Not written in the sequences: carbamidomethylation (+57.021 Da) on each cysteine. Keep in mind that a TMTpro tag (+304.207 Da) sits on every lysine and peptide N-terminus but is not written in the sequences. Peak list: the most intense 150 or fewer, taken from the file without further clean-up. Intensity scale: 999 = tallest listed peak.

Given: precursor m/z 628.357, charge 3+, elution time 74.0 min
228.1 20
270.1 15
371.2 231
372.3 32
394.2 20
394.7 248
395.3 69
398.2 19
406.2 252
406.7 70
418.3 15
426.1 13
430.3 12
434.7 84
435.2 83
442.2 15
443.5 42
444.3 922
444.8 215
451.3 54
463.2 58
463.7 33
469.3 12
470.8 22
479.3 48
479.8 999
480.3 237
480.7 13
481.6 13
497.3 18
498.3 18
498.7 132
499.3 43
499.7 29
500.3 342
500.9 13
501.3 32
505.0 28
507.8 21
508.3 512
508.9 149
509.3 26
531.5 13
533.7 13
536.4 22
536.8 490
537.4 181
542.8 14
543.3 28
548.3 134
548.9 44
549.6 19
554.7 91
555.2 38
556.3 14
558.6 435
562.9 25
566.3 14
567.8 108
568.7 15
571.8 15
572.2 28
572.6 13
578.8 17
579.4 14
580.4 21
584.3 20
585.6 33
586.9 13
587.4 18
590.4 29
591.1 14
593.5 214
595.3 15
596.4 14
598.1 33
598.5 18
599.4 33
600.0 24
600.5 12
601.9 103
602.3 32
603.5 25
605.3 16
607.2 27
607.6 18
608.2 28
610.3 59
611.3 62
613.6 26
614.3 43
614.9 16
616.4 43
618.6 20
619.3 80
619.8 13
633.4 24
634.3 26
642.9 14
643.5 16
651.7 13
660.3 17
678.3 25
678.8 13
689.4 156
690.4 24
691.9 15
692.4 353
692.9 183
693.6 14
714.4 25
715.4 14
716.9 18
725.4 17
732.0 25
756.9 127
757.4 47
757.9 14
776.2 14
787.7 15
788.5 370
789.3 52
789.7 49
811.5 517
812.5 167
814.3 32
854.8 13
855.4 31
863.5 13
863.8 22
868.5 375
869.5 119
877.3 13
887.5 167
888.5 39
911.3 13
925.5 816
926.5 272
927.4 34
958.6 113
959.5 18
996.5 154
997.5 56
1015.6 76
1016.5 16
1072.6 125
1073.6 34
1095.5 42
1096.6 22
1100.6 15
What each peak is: y3 = 371.2; y4 = 500.3; y5 = 599.4; y6 = 714.4; y7 = 811.5; y7^2 = 406.2; y8 = 868.5; y8^2 = 434.7; y9 = 925.5; y9^2 = 463.2; y10 = 996.5; y10^2 = 498.7; y11 = 1095.5; y11^2 = 548.3; b3 = 590.4; b4 = 689.4; b5 = 788.5; b6 = 887.5; b6^2 = 444.3; b7 = 958.6; b7^2 = 479.8; b8 = 1015.6; b8^2 = 508.3; b9 = 1072.6; b9^2 = 536.8; b12^2 = 692.4; b13^2 = 756.9; y3 13C = 372.3; b4 13C = 690.4; y6 13C = 715.4; y7 13C = 812.5; b6 13C = 888.5; y9 13C = 926.5; b7 13C = 959.5; y10 13C = 997.5; b8 13C = 1016.5; b9 13C = 1073.6; y11 13C = 1096.6
Proposed peptide: LDGVVVAGGPDVEPVR (confident)
Chemical formula: C77[13C]7H140N20[15N]2O26 | Calculated mass: 1882.0485 Da | Matched intensity: 63% | Source protein: Glutamine amidotransferase (KY5_1411, A0A291Q401) | Position in protein: 62-77 | Residues whose order the peaks leave open: L1-G3, P14-R16

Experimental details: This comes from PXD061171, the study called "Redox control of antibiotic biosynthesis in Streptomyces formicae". The sample was sourced from Streptomyces formicae. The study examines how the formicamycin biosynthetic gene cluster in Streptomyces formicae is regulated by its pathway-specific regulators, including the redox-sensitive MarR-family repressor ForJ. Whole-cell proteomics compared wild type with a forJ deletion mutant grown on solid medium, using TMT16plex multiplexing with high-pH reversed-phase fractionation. Sample details: material: whole-cell biomass; medium: SFM agar; time: 5 days growth. Enzyme used for proteolysis: trypsin. Spectra were recorded on Orbitrap Eclipse using CID fragmentation. The fragment scans are low resolution (about ±0.5 m/z).